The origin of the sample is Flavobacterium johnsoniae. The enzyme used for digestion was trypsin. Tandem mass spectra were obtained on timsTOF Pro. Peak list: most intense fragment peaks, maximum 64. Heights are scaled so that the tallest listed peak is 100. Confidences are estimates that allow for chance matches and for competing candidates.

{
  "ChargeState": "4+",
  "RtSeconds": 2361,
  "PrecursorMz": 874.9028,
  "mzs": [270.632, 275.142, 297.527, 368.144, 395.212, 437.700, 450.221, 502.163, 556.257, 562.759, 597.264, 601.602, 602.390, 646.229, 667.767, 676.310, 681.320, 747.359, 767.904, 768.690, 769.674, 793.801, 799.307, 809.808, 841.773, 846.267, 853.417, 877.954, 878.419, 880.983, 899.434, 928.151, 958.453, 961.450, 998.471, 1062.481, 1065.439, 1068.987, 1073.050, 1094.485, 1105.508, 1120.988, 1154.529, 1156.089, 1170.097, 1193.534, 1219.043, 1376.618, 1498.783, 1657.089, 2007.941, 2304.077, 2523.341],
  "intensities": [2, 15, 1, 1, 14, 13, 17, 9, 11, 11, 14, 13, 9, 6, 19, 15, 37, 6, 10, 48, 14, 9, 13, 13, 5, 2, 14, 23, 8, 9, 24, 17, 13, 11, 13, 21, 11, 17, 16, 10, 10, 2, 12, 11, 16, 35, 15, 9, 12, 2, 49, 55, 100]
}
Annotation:
450.221: b8^2+
597.264: b10^2+
681.320: b12^2+
768.690: y21^3+
899.434: b8
998.471: y9-NH3
1062.481: b9
1193.534: b10
2304.077: y21
Possible peptides:
#1 KTNYTAGYYMPAESTDFNAVEQHGFANIDNK - 60%
Neutral mass: 3495.582 Da